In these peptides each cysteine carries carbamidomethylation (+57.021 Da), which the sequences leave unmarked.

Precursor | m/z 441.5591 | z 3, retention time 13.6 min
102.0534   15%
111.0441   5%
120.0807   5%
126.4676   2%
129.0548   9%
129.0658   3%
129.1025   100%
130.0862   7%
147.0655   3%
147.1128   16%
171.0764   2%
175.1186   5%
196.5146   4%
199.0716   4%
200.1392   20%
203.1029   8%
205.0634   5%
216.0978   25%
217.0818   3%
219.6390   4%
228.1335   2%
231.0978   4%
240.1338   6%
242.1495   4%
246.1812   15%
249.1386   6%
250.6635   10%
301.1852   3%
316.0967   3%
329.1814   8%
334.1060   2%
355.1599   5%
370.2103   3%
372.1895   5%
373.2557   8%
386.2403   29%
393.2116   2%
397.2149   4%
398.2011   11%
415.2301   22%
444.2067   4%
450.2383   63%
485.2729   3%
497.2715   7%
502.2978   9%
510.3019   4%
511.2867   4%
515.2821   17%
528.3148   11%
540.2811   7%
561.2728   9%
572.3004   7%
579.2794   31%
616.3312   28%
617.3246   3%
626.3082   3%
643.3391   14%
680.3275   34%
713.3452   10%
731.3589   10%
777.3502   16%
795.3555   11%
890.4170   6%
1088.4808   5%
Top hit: AKTNLDTEGM(ox)VK 99%
PTMs: oxidation on M10
Elemental formula: C54H95N15O21S
Calculated monoisotopic mass: 1321.6548 Da
Precursor error: +0.5 ppm
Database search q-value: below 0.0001
Species: Sordaria macrospora
Measured neutral mass: 1321.655 Da
Order not shown by the fragments: A1-K2
Marked peaks:
102.0534   15% "Imm-E"
111.0441   5% "unknown"
120.0807   5% "unknown"
126.4676   2% "unknown"
129.0548   9% "unknown"
129.0658   3% "unknown"
129.1025   100% "y1-18"
130.0862   7% "y1-17"
147.0655   3% "unknown"
147.1128   16% "y1"
171.0764   2% "unknown"
175.1186   5% "unknown"
196.5146   4% "unknown"
199.0716   4% "DT-18 internal"
200.1392   20% "b2"
203.1029   8% "TE-28 internal"
205.0634   5% "GM(ox) internal"
216.0978   25% "TN internal"
217.0818   3% "DT internal"
219.6390   4% "unknown"
228.1335   2% "NL internal"
231.0978   4% "TE internal"
240.1338   6% "unknown"
242.1495   4% "unknown"
246.1812   15% "y2"
249.1386   6% "unknown"
250.6635   10% "unknown"
301.1852   3% "b3"
316.0967   3% "EGM(ox)-18 internal"
329.1814   8% "TNL internal"
334.1060   2% "EGM(ox) internal"
355.1599   5% "unknown"
370.2103   3% "unknown"
372.1895   5% "unknown"
373.2557   8% "unknown"
386.2403   29% "y4-64"
393.2116   2% "y3"
397.2149   4% "b4-18"
398.2011   11% "b4-17"
415.2301   22% "b4"
444.2067   4% "TNLD internal"
450.2383   63% "y4"
485.2729   3% "unknown"
497.2715   7% "unknown"
502.2978   9% "unknown"
510.3019   4% "b5-18"
511.2867   4% "b5-17"
515.2821   17% "y5-64"
528.3148   11% "b5"
540.2811   7% "unknown"
561.2728   9% "y5-18"
572.3004   7% "unknown"
579.2794   31% "y5"
616.3312   28% "y6-64"
617.3246   3% "unknown"
626.3082   3% "unknown"
643.3391   14% "b6"
680.3275   34% "y6"
713.3452   10% "unknown"
731.3589   10% "y7-64"
777.3502   16% "y7-18"
795.3555   11% "y7"
890.4170   6% "unknown"
1088.4808   5% "unknown"

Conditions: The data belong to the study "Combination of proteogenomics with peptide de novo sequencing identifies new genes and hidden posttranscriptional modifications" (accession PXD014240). Material from Sordaria macrospora was analysed. Sample details: strain: R19027 (wild type); genotype: wild type; genome: PRJNA391581; material: mycelium; time: 7 days; medium: BMM liquid medium; method: trypsin digestion, pH 8. Digestion enzyme: trypsin.